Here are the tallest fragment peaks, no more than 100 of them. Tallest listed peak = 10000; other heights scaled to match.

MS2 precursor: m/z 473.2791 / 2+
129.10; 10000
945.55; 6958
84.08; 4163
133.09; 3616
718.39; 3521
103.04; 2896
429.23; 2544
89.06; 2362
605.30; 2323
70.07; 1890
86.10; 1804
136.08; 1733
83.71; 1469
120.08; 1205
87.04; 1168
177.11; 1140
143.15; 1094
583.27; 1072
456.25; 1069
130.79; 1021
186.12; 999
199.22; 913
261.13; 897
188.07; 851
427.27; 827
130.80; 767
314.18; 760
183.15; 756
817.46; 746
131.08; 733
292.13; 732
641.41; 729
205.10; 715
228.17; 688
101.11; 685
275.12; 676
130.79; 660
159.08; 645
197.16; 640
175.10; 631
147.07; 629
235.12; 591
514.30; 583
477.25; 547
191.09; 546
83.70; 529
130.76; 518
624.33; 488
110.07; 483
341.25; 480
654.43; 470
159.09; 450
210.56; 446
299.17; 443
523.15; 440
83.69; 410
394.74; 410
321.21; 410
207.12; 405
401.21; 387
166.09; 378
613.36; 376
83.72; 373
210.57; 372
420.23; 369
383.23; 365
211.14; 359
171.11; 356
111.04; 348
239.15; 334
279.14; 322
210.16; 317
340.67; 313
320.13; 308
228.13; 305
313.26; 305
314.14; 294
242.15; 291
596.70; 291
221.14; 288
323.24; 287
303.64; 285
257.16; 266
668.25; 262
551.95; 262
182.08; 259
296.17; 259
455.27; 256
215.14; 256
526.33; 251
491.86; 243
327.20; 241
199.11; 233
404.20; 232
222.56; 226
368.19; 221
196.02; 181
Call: KVIGAGKSW
Estimated confidence: firm
Chemical formula: C44H72N12O11
Calculated monoisotopic mass: 944.5444 Da
Precursor mass error: -0.7 ppm
Matched intensity: 30%
Bond coverage: 7 of 8
Protein match: Cysteine and glycine-rich protein 1 (CSRP1, P21291)
Location: 131-139
Observed mass: 944.544 Da
Stretches of unproven order: G4-A5
Peak labels:
ion	m/z
precursor	945.55
imm(K-NH3)	84.08
y7	718.39
y6	605.30
imm(L/I)	86.10
y8	817.46
y2	292.13
y1	205.10
b2	228.17
a1	101.11
y4	477.25
b3	341.25
b7	654.43
imm(W)	159.09
y3	420.23
b2-NH3	211.14
b2-H2O	210.16
a3	313.26
b3-H2O	323.24
b6	526.33

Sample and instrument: The sample was obtained from Homo sapiens. Recorded for this sample: material: lung tumor tissue; clinical group: non-small cell lung carcinoma; extract: MHC class I immunoprecipitation (W6/32), eluted peptides. No digest: the peptides were measured without adding a protease. The instrument was orbitrap.